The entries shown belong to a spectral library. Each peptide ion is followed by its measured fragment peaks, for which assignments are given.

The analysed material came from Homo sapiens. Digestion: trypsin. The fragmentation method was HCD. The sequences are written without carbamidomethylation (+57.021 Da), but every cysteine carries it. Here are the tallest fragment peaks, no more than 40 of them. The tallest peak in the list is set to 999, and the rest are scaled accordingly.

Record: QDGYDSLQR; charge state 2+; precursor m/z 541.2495
128.0691 74
129.1006 270
130.0846 77
136.0740 718 imm Y
143.1163 249
147.1110 175
171.1108 82
173.1266 170 int SL-CO
175.1171 384 y1
178.1949 317
183.1111 99 int SL-H2O
193.0954 164
198.0858 121
201.1217 124 int SL
223.1052 87
226.0805 143 b2-H2O
227.0645 135 b2-NH3
244.0908 159 b2
286.1503 80 y2-NH3
303.1754 222 y2
401.1446 230
416.1867 80
416.2591 141 y3
419.1552 212
447.1492 82 b4-NH3
501.2386 162
503.2919 776 y4
523.2374 116
532.2430 999 precursor-H2O++
561.1923 111 b5-H2O
600.3110 149 y5-H2O
601.3016 76 y5-NH3
618.3196 900 y5
781.3813 131 y6
831.3654 243
838.4046 498 y7
855.3378 100
883.3439 145
952.4411 103
953.4325 260 y8
Certainty: 0.99

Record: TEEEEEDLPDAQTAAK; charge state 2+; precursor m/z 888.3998
147.1141 136 y1
203.1033 319 a2
213.0875 224 b2-H2O
218.1504 161 y2
226.1199 434
231.0985 337 b2
241.0822 177 int EE-H2O
259.0923 260 int EE
264.5115 138
271.5660 144
295.4385 137
301.5355 134
360.1391 206 b3
370.1197 184
467.8863 134
589.3342 164 y6
776.6723 136
801.4088 999 y8
914.5111 239 y9
1029.5192 184 y10
1147.9591 156
1158.5616 338 y11
1287.6228 174 y12
Certainty: 0.99

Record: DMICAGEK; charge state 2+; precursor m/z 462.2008
110.0713 134
120.0807 114
129.0658 90
129.1024 291 y1-H2O
130.0861 98 y1-NH3
136.0757 106
147.1128 245 y1
153.0662 88
156.0771 65
157.1335 449
171.0764 999
171.1137 85
175.1193 212
189.0862 243
199.1818 68
217.0818 318
219.0799 742 a2
226.1196 137
247.0746 264 b2
258.1435 79 y2-H2O
333.1778 205 y3
370.1876 310
372.2273 82
404.2131 268 y4
409.2204 267
540.2690 72
541.2700 98
564.2401 260 y5
565.2267 462
579.3250 512
641.3091 112
642.3198 143
677.3246 235 y6
678.3150 583
690.3593 111
697.3677 89
708.3665 494
738.3712 95
739.3621 327
823.3958 150
Certainty: 0.99